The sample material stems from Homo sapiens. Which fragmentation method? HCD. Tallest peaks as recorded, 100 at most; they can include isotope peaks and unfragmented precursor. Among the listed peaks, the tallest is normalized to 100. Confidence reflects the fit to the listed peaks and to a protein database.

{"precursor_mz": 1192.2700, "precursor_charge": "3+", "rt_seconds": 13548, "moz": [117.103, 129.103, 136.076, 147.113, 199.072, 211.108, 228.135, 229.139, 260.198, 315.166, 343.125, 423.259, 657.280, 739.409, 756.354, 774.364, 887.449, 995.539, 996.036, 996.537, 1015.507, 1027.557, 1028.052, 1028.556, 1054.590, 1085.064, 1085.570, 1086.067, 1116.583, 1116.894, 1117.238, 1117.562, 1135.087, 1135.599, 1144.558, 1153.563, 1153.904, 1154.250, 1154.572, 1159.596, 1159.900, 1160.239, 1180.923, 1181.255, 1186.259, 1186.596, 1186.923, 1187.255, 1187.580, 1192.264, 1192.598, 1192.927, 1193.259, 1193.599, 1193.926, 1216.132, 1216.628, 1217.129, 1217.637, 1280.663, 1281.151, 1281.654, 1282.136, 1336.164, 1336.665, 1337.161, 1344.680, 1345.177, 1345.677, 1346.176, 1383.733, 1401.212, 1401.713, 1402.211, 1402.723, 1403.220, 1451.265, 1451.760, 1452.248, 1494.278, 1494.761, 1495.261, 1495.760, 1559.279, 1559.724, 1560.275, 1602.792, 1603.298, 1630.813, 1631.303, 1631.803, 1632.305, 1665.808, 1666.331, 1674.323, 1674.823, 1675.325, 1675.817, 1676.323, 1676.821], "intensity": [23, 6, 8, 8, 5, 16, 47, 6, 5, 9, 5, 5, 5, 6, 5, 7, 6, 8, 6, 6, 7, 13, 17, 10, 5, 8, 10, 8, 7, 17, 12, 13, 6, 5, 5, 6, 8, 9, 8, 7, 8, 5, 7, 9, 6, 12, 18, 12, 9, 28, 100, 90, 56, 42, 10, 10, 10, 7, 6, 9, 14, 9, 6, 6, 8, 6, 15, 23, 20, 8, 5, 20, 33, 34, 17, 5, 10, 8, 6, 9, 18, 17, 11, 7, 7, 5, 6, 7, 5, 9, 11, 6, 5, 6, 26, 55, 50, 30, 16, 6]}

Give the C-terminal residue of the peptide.
Lysine (K).

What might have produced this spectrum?
* VQSGSESVIQEYVDLRTHYSELTTLTSQYIK | 99%

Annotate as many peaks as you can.
y1-H2O+ 129.10, imm. Y 136.08, y1+ 147.11, b2-NH3+ 211.11, b2+ 228.14, b2+ isotope 229.14, y2+ 260.20, b3+ 315.17, y3+ 423.26, b7-H2O+ 657.28, y6+ 739.41, b8-H2O+ 756.35, b8+ 774.36, b9+ 887.45, b10+ 1015.51, y17++ 1027.56, y17++ isotope 1028.05, y17++ 2nd isotope 1028.56, y9+ 1054.59, y18++ 1085.06, y18++ isotope 1085.57, y18++ 2nd isotope 1086.07, b11+ 1144.56, prec-H2O+++ 1186.26, prec-H2O+++ isotope 1186.60, prec-H2O+++ 2nd isotope 1186.92, prec-H2O+++ 3rd isotope 1187.26, prec+++ 1192.26, prec+++ isotope 1192.60, prec+++ 2nd isotope 1192.93, prec+++ 3rd isotope 1193.26, y20++ 1216.13, y20++ isotope 1216.63, y20++ 2nd isotope 1217.13, y20++ 3rd isotope 1217.64, y21++ 1280.66, y22-NH3++ 1336.16, y22-NH3++ isotope 1336.67, y22-NH3++ 2nd isotope 1337.16, y22++ 1344.68, y22++ isotope 1345.18, y22++ 2nd isotope 1345.68, y22++ 3rd isotope 1346.18, y12+ 1383.73, y23++ 1401.21, y23++ isotope 1401.71, y23++ 2nd isotope 1402.21, y23++ 3rd isotope 1402.72, y25++ 1494.28, y28++ 1630.81, y28++ isotope 1631.30, y28++ 2nd isotope 1631.80, y28++ 3rd isotope 1632.31, y29++ 1674.32, y29++ isotope 1674.82, y29++ 2nd isotope 1675.33, y29++ 3rd isotope 1675.82

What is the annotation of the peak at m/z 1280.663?
The ion observed at m/z 1280.663 is y21++. It represents the last 21 residues (EYVDLRTHYSELTTLTSQYIK), charge 2+.

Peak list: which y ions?
y1, y2, y3, y6, y9, y12, y17, y18, y20, y21, y22, y23, y25, y28 and y29.